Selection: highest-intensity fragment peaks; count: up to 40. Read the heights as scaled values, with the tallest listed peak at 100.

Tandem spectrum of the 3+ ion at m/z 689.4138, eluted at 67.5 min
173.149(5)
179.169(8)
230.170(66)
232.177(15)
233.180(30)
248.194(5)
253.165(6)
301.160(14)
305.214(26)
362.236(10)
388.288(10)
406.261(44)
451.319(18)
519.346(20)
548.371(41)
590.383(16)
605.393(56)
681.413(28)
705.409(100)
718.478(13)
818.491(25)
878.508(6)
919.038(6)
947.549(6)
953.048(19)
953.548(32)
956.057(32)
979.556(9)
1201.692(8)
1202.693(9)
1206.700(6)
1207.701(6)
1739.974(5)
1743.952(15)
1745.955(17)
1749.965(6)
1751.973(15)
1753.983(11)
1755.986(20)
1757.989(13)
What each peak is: 451.319: y1, 548.371: y2, 605.393: y3, 718.478: y4, 878.508: y5, 979.556: y6, 681.413: y9^2, 406.261: b1, 519.346: b2, 590.383: b3, 705.409: b4, 818.491: b5, 305.214: cleaved tag
Ranked matches:
  [TMTpro]-TIADIIRTC[Carbamidomethyl]LGPK[TMTpro] (99%)
Modified residues: a TMTpro tag on the N-terminus, carbamidomethylation on C9 and a TMTpro tag on K13
Monoisotopic mass: 2065.2215 Da
Mass error: -0.9 ppm
Explained intensity: 51%
Bond coverage: 11 of 12
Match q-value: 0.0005
Source protein: T-complex protein 1 subunit gamma (CCT3, P49368)
Taxon: Homo sapiens
Order taken from the database: I6-R7

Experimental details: Sample origin: Homo sapiens. The study asks how cancer-associated fibroblasts make EML4-ALK-driven non-small cell lung cancer cells resistant to ALK kinase inhibitors. Cell-type-specific labelling with amino acid precursors (CTAP) was combined with TMTpro 16-plex expression proteomics to compare cancer cells in monoculture and in coculture with fibroblasts, treated with vehicle (DMSO) or an ALK inhibitor, with 4 replicates each. All runs here are high-pH fractions of one multiplexed pool. Sample details: run type: fraction series; extract: whole proteome (no phospho-enrichment); tmt channels: vehicle (DMSO) or ALK inhibitor (AL1), monoculture or coculture with fibroblasts, 4 replicates each; fraction: 11. Proteolysis was carried out with trypsin. Peptides were fragmented with HCD and the spectra were recorded on Q Exactive.